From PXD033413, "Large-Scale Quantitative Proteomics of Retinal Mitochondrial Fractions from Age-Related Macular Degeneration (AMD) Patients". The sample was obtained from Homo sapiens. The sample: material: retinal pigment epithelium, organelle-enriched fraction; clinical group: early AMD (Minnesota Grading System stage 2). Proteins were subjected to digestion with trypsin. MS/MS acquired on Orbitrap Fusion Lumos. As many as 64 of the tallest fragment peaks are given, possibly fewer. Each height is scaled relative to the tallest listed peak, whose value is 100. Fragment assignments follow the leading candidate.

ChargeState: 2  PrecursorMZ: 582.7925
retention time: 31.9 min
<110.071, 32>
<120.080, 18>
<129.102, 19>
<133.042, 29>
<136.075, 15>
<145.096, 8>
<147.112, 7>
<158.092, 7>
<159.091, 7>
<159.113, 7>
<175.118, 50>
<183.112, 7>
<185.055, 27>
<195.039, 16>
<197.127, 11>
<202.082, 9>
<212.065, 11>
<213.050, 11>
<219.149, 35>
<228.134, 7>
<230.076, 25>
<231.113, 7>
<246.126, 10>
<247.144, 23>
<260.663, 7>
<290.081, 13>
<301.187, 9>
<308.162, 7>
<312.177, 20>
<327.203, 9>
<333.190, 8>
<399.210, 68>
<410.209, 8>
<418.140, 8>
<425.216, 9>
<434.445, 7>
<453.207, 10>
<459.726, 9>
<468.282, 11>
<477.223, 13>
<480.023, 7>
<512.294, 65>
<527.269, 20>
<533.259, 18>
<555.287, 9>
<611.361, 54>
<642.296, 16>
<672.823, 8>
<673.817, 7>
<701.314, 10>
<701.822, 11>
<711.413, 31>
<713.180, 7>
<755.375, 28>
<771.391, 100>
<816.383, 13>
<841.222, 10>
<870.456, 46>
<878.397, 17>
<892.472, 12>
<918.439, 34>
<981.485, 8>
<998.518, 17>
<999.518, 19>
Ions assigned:
m/z 175.118: y1+
m/z 527.269: y4+
m/z 642.296: y5+
m/z 755.375: y6+
m/z 918.439: y7+
m/z 459.726: y7++
m/z 533.259: y8++
m/z 247.144: b2+
m/z 410.209: b3+
m/z 158.092: y1-NH3+
m/z 219.149: a2+
m/z 110.071: immonium H
m/z 120.080: immonium F
m/z 136.075: immonium Y
Best candidate: VFYIDHNTR
Probability correct: 0.99
Mods: none
Share of listed intensity explained: 27%
Cleavages seen: 6 of 8
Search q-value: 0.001